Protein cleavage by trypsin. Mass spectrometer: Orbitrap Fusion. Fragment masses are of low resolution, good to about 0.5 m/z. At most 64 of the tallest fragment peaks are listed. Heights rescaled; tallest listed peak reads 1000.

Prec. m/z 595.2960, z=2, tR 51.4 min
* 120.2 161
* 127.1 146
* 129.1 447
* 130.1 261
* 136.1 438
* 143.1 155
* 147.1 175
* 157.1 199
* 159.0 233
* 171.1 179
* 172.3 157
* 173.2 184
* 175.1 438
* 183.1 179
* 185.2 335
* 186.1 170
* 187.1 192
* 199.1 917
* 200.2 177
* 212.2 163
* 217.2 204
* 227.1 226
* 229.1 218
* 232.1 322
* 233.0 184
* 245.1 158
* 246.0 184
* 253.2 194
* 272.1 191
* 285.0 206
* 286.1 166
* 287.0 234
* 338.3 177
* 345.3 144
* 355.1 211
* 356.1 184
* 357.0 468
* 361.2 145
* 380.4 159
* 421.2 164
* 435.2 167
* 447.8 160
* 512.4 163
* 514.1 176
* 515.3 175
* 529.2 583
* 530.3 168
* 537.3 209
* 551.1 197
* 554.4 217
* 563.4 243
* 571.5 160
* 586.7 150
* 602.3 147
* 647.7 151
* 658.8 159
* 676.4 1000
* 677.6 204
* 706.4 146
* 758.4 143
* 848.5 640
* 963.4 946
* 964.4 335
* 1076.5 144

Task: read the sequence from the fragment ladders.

Precursor m/z = 595.2960, charge = 2+, neutral mass = 1188.577 Da.

Reading from the C-terminal end, the y series starts at water plus a proton (19.018):
y1 175.1: +156.1 = R
y2 232.1: +57.0 = G
y3 361.2: +129.1 = E
y5 529.2: +168.0 = possibly A + P (order not shown)
y6 676.4: +147.2 = F
y8 848.5: +172.1 = possibly A + T, or D + G (order not shown)
y9 963.4: +114.9 = D
y10 1076.5: +113.1 = L/I
Delta mass, final y ion to intact peptide (MH+): 113.1 = L/I

The b-ion series, read from the N-terminus, with a start of 1.007 (one proton):
b2 227.1: +226.1 = possibly E + P, or L/I + L/I (order not shown)
b ion 758.4: +531.3 = an unresolved gap

The complement of y 529.2 lies 97.0 from b 758.4: P
The complement of y 361.2 lies 71.0 from b 758.4: A

Sequence with mass gaps: LLD<172.1>FPAEGR. L = Leu or Ile.

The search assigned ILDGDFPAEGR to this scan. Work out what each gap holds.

- GD: calculated 172.048, observed 172.1
Its calculated mass is 1188.578 Da, and the precursor gives 1188.577.

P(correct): 0.99
Assigned peaks:
157.1: y1-H2O
175.1: y1
199.1: a2
227.1: b2
232.1: y2
361.2: y3
529.2: y5
530.3: y5 isotope
676.4: y6
677.6: y6 isotope
758.4: b7
848.5: y8
963.4: y9
964.4: y9 isotope
1076.5: y10